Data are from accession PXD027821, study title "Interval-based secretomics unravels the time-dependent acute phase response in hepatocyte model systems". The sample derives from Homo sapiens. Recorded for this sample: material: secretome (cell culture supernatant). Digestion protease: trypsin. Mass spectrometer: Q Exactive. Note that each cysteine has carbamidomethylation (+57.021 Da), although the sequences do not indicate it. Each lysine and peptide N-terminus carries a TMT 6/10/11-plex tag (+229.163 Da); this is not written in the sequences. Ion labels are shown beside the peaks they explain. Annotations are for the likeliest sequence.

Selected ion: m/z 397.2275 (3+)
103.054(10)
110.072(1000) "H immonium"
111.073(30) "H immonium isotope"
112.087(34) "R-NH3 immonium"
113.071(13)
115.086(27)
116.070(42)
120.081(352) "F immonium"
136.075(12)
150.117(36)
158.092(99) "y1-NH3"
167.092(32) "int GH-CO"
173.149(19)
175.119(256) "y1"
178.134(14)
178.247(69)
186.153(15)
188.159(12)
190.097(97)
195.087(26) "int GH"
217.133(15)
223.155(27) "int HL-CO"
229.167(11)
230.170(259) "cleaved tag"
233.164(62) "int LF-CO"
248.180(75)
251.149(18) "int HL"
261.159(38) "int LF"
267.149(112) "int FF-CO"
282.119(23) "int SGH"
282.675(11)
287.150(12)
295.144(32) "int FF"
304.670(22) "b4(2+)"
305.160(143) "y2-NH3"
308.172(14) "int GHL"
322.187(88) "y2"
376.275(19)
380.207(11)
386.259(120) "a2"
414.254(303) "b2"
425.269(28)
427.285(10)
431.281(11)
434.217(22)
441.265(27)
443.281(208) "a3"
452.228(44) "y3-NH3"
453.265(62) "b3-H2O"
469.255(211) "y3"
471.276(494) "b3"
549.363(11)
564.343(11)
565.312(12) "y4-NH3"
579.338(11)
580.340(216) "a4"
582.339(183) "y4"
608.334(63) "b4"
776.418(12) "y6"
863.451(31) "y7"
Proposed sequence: PSGHLFFR - 0.99
PTMs: only the fixed ones; Formula: C54[13C]4H85N14[15N]O12; Precursor error: +0.0 ppm; Matched intensity: 88%; Backbone bonds with an ion: 7 of 7; From protein: BRO1 domain-containing protein BROX (BROX, Q5VW32); Observed mass: 1188.661 Da